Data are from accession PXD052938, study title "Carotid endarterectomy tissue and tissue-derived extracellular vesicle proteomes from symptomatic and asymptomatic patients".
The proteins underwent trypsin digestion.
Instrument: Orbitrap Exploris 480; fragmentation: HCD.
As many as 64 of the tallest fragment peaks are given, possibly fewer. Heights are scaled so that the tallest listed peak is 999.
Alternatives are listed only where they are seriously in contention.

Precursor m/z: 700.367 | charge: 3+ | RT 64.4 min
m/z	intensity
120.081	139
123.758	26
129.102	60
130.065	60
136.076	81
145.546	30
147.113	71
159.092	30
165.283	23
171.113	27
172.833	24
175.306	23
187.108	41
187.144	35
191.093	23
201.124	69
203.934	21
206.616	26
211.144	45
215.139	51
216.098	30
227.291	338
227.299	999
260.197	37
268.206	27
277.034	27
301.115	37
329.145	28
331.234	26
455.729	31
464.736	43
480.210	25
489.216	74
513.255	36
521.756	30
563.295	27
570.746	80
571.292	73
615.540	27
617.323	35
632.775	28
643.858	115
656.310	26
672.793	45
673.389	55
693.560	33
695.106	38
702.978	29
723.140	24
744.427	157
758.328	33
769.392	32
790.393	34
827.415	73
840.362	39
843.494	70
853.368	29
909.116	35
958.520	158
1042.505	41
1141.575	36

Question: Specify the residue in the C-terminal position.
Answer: K = lysine.

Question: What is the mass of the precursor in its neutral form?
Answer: With 1.00728 as the proton mass, (m/z − 1.00728) × 3 = 2098.079 Da.

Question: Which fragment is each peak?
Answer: 147.113 y1 +K | 260.197 y2 +L | 331.234 y3 +A | 673.389 y6 +NDL | 744.427 y7 +A | 843.494 y8 +V | 958.520 y9 +D | 827.415 b6 | 464.736 b7^2 +T | 1042.505 b8 +N | 521.756 b8^2 | 1141.575 b9 +V | 571.292 b9^2 | 129.102 y1-18 | 455.729 b7-18^2 | 201.124 a2 | 301.115 internal AND | 329.145 internal NVD | 159.092 imm(W)

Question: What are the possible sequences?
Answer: {"DLRQWQTNVDVANDLALK": "99%"}

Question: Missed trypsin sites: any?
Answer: The chain stayed uncut after R3, which makes 1.

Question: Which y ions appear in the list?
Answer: y1, y2, y3, y6, y7, y8 and y9.